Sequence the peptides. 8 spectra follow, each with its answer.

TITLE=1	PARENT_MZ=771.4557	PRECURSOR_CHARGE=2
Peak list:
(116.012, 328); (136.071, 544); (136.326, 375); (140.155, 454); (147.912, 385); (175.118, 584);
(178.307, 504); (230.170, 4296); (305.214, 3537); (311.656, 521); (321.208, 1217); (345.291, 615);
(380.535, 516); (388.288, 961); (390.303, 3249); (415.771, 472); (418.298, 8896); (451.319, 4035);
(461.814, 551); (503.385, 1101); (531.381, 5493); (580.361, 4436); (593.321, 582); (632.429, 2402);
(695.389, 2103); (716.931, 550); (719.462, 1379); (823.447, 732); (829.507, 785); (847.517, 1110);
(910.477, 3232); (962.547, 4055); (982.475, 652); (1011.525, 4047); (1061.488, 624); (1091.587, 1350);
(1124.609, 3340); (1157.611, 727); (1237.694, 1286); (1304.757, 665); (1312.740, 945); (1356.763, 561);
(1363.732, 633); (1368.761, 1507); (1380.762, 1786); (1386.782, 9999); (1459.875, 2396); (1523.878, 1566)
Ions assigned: 451.32: y1, 580.36: y2, 695.39: y3, 823.45: y4, 910.48: y5, 1011.53: y6, 1124.61: y7, 418.30: b1, 531.38: b2, 632.43: b3, 719.46: b4, 847.52: b5, 962.55: b6, 1091.59: b7, 829.51: b5-H2O, 390.30: a1, 503.39: a2, 305.21: cleaved tag
Top candidate: (tmtpro)-LITSQDEK(tmtpro) - 0.99
Modifications: a TMTpro tag on the N-terminus and a TMTpro tag on K8
Elemental formula: C55[13C]14H118N12[15N]4O22
Protein's organism: Mus musculus

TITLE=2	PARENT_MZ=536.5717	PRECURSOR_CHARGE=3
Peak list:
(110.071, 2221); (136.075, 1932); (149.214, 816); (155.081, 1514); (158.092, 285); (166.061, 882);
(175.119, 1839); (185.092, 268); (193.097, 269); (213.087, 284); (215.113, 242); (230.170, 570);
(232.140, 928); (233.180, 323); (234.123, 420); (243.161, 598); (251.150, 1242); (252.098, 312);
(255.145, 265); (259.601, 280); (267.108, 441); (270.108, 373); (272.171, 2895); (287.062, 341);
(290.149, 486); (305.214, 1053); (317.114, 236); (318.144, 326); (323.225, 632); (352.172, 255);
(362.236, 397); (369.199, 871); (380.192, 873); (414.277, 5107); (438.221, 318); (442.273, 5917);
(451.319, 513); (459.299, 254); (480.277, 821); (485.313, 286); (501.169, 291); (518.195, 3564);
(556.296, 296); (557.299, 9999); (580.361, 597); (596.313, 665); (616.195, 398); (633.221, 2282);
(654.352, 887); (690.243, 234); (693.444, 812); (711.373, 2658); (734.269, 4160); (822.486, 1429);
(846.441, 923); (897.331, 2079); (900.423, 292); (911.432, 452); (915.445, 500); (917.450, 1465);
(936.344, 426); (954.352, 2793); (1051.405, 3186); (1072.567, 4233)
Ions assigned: 175.12: y1, 232.14: y2, 369.20: y3, 518.20: y4, 259.60: y4^2, 633.22: y5, 317.11: y5^2, 734.27: y6, 897.33: y7, 954.35: y8, 1051.41: y9, 442.27: b1, 557.30: b2, 654.35: b3, 711.37: b4, 158.09: y1-NH3, 215.11: y2-NH3, 352.17: y3-NH3, 501.17: y4-NH3, 616.20: y5-NH3, 936.34: y8-H2O, 414.28: a1, 155.08: internal PG, 185.09: internal DP-CO, 213.09: internal DP, 270.11: internal DPG, 287.06: internal C[+45.9877]H, 318.14: internal PGY, 110.07: imm(H), 136.08: imm(Y), 305.21: cleaved tag
Top candidate: [+304.2071]-HDPGYTDC[+45.9877]HGR - 0.90
Protein's organism: Mus musculus

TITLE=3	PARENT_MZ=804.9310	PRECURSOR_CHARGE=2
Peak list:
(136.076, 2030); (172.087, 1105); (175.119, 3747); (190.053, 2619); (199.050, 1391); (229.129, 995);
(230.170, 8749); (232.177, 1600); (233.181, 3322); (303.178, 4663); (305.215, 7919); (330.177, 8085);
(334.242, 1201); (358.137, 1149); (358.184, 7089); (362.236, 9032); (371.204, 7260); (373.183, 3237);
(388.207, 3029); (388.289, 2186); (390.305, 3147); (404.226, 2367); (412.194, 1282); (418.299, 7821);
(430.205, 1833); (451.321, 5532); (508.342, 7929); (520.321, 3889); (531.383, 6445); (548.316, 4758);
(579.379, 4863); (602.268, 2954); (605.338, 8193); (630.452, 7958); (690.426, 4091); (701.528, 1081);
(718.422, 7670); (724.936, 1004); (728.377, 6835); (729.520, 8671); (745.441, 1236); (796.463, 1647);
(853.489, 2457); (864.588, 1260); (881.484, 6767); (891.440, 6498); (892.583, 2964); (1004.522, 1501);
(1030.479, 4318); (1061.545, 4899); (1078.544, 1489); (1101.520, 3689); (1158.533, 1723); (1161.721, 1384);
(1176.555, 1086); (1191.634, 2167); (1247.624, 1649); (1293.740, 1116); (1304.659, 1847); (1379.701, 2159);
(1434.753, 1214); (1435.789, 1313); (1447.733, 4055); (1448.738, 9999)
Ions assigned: 451.32: y1, 508.34: y2, 579.38: y3, 728.38: y4, 891.44: y5, 1004.52: y6, 1061.55: y7, 1247.62: y8, 362.24: b1, 548.32: b2, 605.34: b3, 718.42: b4, 881.48: b5, 1030.48: b6, 1101.52: b7, 1158.53: b8, 334.24: a1, 520.32: a2, 690.43: a4, 853.49: a5, 136.08: imm(Y), 305.22: cleaved tag
Top candidate: [+304.2071]-GWGLYC[+45.9877]AGK[+304.2071] - 0.90
Protein's organism: Mus musculus

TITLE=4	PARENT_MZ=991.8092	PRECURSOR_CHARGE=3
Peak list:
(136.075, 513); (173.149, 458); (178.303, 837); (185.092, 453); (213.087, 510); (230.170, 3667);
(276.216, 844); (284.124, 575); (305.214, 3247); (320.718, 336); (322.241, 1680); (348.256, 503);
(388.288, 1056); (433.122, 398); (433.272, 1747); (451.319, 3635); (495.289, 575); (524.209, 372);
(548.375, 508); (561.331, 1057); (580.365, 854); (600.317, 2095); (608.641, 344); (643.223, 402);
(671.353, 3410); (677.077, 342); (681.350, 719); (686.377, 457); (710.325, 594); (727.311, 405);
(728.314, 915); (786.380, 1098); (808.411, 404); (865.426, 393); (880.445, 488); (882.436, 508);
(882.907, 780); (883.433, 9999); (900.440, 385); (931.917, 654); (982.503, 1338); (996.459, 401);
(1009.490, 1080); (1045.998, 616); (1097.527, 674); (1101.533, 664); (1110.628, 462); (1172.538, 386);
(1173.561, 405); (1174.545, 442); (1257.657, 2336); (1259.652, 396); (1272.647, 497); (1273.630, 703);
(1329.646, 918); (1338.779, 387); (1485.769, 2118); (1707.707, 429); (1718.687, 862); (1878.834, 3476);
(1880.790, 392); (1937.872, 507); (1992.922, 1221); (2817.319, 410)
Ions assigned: 451.32: y1, 600.32: y2, 671.35: y3, 786.38: y4, 883.43: y5, 982.50: y6, 433.27: b1, 561.33: b2, 710.33: b3, 1257.66: b5, 1485.77: b7, 1878.83: b10, 996.46: b11^2, 1046.00: b12^2, 865.43: y5-H2O, 185.09: internal PD-CO, 213.09: internal PD, 284.12: internal PDA, 433.12: internal PDAC[+45.9877], 305.21: cleaved tag
Top candidate: [+304.2071]-QQC[+45.9877]K[+304.2071]DIDEC[+45.9877]DIVPDAC[+45.9877]K[+304.2071] - 0.90
Protein's organism: Mus musculus

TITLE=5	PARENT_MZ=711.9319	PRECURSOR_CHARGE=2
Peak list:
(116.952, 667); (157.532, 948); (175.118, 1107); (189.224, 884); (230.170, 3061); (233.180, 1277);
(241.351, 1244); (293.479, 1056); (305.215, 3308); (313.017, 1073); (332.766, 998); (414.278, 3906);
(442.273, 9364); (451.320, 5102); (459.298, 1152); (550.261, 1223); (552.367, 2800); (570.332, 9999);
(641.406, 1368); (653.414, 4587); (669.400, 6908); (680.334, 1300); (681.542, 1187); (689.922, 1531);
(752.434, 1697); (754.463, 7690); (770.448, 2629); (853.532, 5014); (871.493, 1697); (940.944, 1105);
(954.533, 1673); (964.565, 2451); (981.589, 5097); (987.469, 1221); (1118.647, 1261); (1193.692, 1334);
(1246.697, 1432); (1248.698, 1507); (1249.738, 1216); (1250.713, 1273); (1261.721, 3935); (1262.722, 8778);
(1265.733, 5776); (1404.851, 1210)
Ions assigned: 451.32: y1, 552.37: y2, 653.41: y3, 754.46: y4, 853.53: y5, 981.59: y6, 442.27: b1, 570.33: b2, 669.40: b3, 770.45: b4, 871.49: b5, 964.57: y6-NH3, 752.43: b4-H2O, 954.53: b6-H2O, 414.28: a1, 641.41: a3, 305.22: cleaved tag
Top candidate: (tmtpro)-HQVTTTK(tmtpro) - 0.99
Modifications: a TMTpro tag on the N-terminus and a TMTpro tag on K7
Elemental formula: C50[13C]14H109N13[15N]4O18
Protein's organism: Mus musculus

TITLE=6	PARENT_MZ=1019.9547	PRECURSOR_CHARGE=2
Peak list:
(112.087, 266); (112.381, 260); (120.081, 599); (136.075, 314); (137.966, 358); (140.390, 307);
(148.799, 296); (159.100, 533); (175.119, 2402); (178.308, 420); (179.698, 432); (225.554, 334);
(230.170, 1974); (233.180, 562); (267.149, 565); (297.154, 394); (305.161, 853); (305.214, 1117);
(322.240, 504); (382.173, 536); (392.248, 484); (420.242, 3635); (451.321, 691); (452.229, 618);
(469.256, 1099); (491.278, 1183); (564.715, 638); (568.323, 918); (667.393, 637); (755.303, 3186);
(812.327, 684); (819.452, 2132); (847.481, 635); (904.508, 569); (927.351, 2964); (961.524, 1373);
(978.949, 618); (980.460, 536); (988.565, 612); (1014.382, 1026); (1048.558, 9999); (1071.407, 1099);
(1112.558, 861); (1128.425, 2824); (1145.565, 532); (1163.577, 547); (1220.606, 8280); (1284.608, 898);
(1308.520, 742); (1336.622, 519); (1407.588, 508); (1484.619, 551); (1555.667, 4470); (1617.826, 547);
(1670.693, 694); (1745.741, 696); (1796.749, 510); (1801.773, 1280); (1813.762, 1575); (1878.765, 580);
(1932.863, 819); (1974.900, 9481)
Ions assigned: 175.12: y1, 469.26: y3, 568.32: y4, 667.39: y5, 1112.56: y10, 1284.61: y12, 420.24: b1, 491.28: b2, 755.30: b4, 812.33: b5, 927.35: b6, 1014.38: b7, 1071.41: b8, 1128.43: b9, 305.16: y2-NH3, 452.23: y3-NH3, 847.48: y7-CH4SO, 904.51: y8-CH4SO, 961.52: y9-CH4SO, 1048.56: y10-CH4SO, 1220.61: y12-CH4SO, 1555.67: y15-CH4SO, 1308.52: b11-CH4SO, 1407.59: b12-CH4SO, 392.25: a1, 112.09: imm(R-NH3), 120.08: imm(F), 305.21: cleaved tag
Top candidate: [+304.2071]-DAC[+45.9877]DGDSGGPM[+15.9949]VVFFR - 0.90
Protein's organism: Mus musculus

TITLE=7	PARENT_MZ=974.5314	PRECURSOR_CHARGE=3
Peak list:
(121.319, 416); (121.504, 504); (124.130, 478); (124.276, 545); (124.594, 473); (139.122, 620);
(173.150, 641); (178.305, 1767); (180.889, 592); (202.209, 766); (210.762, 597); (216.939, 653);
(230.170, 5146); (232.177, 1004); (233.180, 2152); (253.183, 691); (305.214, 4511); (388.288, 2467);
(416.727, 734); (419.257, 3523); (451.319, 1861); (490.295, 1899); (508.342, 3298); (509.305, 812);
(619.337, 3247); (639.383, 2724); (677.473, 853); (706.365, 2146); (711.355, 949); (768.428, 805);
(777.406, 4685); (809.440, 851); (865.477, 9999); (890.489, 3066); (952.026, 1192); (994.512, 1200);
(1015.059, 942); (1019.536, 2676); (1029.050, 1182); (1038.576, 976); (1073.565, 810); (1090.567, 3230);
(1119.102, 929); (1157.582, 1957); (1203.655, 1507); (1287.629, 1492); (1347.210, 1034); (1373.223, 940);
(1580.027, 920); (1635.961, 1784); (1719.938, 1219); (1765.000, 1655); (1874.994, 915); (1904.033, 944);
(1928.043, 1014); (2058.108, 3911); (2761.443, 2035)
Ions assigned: 451.32: y1, 508.34: y2, 639.38: y3, 768.43: y4, 865.48: y5, 994.51: y6, 1157.58: y7, 952.03: y11^2, 419.26: b1, 490.30: b2, 619.34: b3, 706.37: b4, 777.41: b5, 890.49: b6, 1019.54: b7, 1090.57: b8, 1203.66: b9, 1635.96: b10, 1765.00: b11, 1029.05: b13^2, 305.21: cleaved tag
Top candidate: (tmtpro)-NAESAIEALK(tmtpro)EYEPEMGK(tmtpro) - 0.99
Modifications: a TMTpro tag on the N-terminus, a TMTpro tag on K10 and a TMTpro tag on K18
Elemental formula: C110[13C]21H212N24[15N]6O41S
Protein's organism: Mus musculus

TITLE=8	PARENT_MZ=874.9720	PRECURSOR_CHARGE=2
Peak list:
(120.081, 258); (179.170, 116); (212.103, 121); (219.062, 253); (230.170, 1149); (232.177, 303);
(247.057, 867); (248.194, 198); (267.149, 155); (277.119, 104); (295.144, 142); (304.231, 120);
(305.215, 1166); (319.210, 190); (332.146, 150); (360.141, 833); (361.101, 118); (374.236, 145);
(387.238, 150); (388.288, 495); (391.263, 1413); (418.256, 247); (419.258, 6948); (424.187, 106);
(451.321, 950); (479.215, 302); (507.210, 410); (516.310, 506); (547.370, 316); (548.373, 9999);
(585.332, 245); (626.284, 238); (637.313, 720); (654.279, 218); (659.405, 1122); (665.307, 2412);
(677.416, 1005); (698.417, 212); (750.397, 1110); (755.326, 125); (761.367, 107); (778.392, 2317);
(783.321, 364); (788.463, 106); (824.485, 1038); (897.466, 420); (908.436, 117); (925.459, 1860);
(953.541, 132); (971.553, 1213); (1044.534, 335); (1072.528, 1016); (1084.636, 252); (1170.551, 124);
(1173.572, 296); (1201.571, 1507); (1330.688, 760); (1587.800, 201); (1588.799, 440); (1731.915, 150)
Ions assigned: 451.32: y1, 548.37: y2, 677.42: y3, 824.49: y4, 971.55: y5, 1084.64: y6, 1330.69: y8, 419.26: b1, 516.31: b2, 665.31: b3, 778.39: b4, 925.46: b5, 1072.53: b6, 1201.57: b7, 659.41: y3-H2O, 953.54: y5-H2O, 761.37: b4-NH3, 908.44: b5-NH3, 391.26: a1, 637.31: a3, 750.40: a4, 897.47: a5, 1044.53: a6, 1173.57: a7, 219.06: internal PC[+45.9877]-CO, 247.06: internal PC[+45.9877], 267.15: internal FF-CO, 277.12: internal FE, 295.14: internal FF, 360.14: internal PC[+45.9877]I, 424.19: internal FFE, 507.21: internal PC[+45.9877]IF, 654.28: internal PC[+45.9877]IFF, 783.32: internal PC[+45.9877]IFFE, 120.08: imm(F), 305.22: cleaved tag
Top candidate: [+304.2071]-NPC[+45.9877]IFFEPK[+304.2071] - 0.90
Protein's organism: Mus musculus

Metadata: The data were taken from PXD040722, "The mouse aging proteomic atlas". Taxon: Mus musculus. Digestion was done with trypsin. For these measurements the instrument was Orbitrap Fusion Lumos.